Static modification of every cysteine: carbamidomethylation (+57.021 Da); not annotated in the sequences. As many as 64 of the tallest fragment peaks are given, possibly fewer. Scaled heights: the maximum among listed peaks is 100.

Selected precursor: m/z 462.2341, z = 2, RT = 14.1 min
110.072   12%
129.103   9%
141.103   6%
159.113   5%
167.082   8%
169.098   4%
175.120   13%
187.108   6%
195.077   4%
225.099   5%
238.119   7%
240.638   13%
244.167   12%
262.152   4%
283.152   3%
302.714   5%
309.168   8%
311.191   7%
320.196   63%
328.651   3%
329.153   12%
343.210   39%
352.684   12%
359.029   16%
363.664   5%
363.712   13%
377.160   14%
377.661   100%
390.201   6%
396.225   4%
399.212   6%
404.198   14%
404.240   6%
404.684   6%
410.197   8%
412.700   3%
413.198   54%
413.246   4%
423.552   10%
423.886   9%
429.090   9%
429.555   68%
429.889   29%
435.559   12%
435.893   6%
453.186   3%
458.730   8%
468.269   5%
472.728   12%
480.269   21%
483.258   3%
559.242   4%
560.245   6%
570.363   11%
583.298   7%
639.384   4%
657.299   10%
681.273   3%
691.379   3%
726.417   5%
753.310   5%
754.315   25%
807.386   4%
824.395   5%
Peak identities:
ion	m/z
y2 +PK	244.17
y5 +PTK	570.36
y7 +SS(+79.97)	824.40
y7²⁺	412.70
b2 +VS	187.11
y1-H2O	129.10
y6-H3PO4	639.38
y6-H3PO4²⁺	320.20
y7-H3PO4	726.42
y7-H3PO4²⁺	363.71
b2-H2O	169.10
a2	159.11
precursor-H3PO4²⁺	413.25
Call: VSS(+79.97)PTKPK 98%
Modified residues: phosphorylation on S3; Formula: C37H67N10O15P; Theoretical neutral mass: 922.4525 Da; Explained intensity: 18%; Cleavages seen: 4 of 7; Species: Homo sapiens; Precursor neutral mass: 922.454 Da; Order not fixed by the main ion series: P4-K6, P7-K8

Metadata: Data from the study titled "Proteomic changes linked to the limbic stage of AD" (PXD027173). In terms of species, the sample is from Homo sapiens. Sample details: material: brain tissue, perirhinal cortex; clinical group: Alzheimer's disease (Braak stage III-IV); extract: Fe(III)-IMAC phosphopeptide enrichment. Peptides were produced with trypsin as the protease. For these measurements the instrument was Q Exactive HF and fragmentation was done by HCD.